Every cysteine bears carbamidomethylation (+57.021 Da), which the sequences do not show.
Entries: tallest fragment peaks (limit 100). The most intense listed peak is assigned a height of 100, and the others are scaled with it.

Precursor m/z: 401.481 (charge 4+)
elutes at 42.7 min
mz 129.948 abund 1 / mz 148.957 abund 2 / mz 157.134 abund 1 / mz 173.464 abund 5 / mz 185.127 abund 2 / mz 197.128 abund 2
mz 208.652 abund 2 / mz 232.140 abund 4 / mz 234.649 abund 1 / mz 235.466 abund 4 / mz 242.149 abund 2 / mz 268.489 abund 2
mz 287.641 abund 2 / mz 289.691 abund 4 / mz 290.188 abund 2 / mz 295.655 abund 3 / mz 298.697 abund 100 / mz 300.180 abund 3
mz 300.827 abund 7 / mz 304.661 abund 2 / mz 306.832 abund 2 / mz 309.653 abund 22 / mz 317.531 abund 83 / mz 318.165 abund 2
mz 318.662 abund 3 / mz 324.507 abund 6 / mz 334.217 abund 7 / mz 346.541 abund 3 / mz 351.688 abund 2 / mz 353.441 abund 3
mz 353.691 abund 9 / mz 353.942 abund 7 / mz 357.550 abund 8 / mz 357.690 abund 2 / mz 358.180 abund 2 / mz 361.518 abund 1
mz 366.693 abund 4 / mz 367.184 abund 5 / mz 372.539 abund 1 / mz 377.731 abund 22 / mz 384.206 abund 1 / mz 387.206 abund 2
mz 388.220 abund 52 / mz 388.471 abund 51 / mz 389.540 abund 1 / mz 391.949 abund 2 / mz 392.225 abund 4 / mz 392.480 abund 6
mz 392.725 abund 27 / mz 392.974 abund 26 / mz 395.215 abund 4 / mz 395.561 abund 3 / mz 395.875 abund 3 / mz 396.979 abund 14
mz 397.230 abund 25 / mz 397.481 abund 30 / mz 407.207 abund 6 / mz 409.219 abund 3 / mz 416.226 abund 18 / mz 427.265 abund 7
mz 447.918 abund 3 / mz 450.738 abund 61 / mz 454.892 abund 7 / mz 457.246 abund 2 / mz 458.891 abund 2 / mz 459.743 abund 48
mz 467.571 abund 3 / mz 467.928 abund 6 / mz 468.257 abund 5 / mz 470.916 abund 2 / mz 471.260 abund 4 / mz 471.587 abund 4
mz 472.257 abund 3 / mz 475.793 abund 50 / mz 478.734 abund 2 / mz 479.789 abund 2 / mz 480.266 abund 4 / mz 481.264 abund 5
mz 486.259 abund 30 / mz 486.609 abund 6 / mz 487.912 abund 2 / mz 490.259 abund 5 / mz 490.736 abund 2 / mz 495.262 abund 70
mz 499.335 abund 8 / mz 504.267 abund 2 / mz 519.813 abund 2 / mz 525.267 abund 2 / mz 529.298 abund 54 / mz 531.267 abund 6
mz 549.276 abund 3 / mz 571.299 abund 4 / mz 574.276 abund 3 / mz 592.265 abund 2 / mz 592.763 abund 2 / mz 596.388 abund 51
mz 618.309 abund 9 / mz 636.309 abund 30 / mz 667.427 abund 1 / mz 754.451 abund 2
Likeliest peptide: QPRPSSPVSAPVRPK
Match probability: 98%
Next best: n/a
Elemental formula: C70H119N23O20 | Calculated monoisotopic mass: 1601.9002 Da | Intensity explained: 52% | Bond coverage: 7 of 14 | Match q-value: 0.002 | From protein: 5'-AMP-activated protein kinase subunit gamma-2 (Prkag2, Q91WG5) | Location: 82-96 | Organism: Mus musculus | Cleavage: one end was not made by the enzyme | Stretches of unproven order: Q1-S5, V12-K15
Annotation: 197.13 [internal PV], 298.70 [y5^2], 317.53 [y9^3], 318.17 [b6-18^2], 318.66 [b6-17^2], 334.22 [y6^2], 346.54 [y10^3], 366.69 [b7-18^2], 367.18 [b7-17^2], 377.73 [y7^2], 396.98 [p-18^4], 397.23 [p-17^4], 397.48 [p-17^4 isotope], 416.23 [b8-18^2], 427.27 [y8^2], 459.74 [b9-18^2], 475.79 [y9^2], 495.26 [b10-18^2], 499.34 [y4], 504.27 [b10^2], 549.28 [b5-17], 596.39 [y5], 636.31 [b6-17], 667.43 [y6], 754.45 [y7]

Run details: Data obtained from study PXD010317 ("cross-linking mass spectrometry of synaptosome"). The sample under study is from Mus musculus. Conditions of this sample: run type: fraction series; strain: C57BL/6; material: hippocampus; extract: synaptosome fraction; treatment: DSSO cross-linking; fraction: SCX fraction 19. Protein digestion was performed with trypsin. MS instrument: LTQ Orbitrap Elite | fragmentation: CID.